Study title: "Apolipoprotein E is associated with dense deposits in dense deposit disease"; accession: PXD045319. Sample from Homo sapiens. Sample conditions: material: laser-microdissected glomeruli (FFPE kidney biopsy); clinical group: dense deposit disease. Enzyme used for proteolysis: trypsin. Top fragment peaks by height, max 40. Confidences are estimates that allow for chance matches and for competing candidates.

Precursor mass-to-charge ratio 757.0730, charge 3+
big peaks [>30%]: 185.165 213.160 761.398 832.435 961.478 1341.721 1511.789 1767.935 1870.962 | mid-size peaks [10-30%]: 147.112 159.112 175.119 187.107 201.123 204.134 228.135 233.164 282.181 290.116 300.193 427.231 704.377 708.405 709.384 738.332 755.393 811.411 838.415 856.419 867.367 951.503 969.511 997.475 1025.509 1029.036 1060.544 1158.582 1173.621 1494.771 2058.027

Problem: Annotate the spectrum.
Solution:
y1: 147.112
y2: 204.134
y3^2: 159.112
y7: 704.377
y8: 761.398
y9: 832.435
y10: 961.478
y11: 1060.544
y12: 1173.621
y14: 1341.721
y18: 1767.935
y19: 1870.962
y21^2: 1029.036
b2: 213.160
b3: 300.193
y2-17: 187.107
b3-18: 282.181
a2: 185.165
int. LS: 201.123
int. SVC: 290.116
int. PSNK: 427.231

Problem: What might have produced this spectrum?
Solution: VLSVCPSNKPAIVEAGGMQALGK, 0.99

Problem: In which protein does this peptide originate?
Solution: Junction plakoglobin (JUP, P14923), residues 337 to 359.

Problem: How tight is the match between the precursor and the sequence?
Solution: The computed m/z is 757.0729; the error is therefore +0.1 ppm.

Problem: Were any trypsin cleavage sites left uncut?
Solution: No site was missed.